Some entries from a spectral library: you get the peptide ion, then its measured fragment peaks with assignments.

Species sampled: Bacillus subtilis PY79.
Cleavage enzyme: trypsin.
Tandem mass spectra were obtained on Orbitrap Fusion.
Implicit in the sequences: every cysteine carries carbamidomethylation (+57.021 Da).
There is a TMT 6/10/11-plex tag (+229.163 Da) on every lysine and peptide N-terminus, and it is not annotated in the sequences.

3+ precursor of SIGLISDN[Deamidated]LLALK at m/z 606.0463
[110.071, 5]  [120.081, 8]
[136.076, 7]  [159.092, 3]
[169.134, 1]  [175.120, 2]
[176.160, 3]  [178.233, 4]
[183.150, 1]  [185.129, 2] [internal LA]
[201.124, 4] [internal IS]  [203.067, 5] [internal SD]
[230.171, 24] [tag ion]  [248.182, 5]
[259.268, 54]  [263.140, 2]
[313.245, 3]  [317.203, 3] [b1]
[318.094, 13] [internal SDN[Deamidated]]  [343.255, 3]
[376.277, 50] [y1]  [386.261, 2]
[402.293, 2] [a2]  [426.211, 5]
[430.288, 6] [b2]  [431.179, 4] [internal ISDN[Deamidated]]
[433.298, 1]  [447.315, 3]
[461.283, 2]  [487.309, 13] [b3]
[489.362, 43] [y2]  [506.320, 2]
[507.323, 7]  [532.814, 7]
[549.834, 3]  [560.399, 50] [y3]
[572.399, 7] [a4]  [580.368, 1]
[589.274, 2]  [594.849, 2]
[597.343, 1]  [600.394, 53] [b4]
[631.436, 1]  [673.483, 19] [y4]
[683.375, 2]  [685.483, 3] [a5]
[713.479, 41] [b5]  [715.423, 3]
[800.510, 8] [b6]  [814.484, 2]
[915.537, 7] [b7]  [921.560, 3]
[946.573, 2]  [982.526, 1]
[998.577, 2]  [1012.554, 6] [b8-18]
[1029.560, 1]  [1030.564, 100] [b8]
[1036.537, 2]  [1053.562, 16]
[1115.653, 3] [a9]  [1143.649, 18] [b9]
[1316.750, 5]  [1463.811, 1]
Est. probability: 99%